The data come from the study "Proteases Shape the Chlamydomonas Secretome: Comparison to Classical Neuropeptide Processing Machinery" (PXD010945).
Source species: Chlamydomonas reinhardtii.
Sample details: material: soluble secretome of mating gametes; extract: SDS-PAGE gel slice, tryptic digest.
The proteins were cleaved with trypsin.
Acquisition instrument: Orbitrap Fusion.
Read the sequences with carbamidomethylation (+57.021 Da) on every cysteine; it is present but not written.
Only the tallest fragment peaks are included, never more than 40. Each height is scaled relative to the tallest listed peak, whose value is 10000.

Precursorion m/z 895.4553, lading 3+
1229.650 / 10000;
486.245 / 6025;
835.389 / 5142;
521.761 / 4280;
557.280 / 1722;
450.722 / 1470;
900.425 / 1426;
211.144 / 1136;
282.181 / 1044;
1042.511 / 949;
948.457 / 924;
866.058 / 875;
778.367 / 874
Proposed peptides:
* IPGGSSSGSAVAAAAGDVPLALGSDTGGSVR, tentative
Neutral mass: 2683.344 Da
Marked peaks:
  1229.650 y13
  835.389 y9
  900.425 b11
  211.144 b2
  282.181 internal PLA
  1042.511 b13
  948.457 y10
  778.367 y8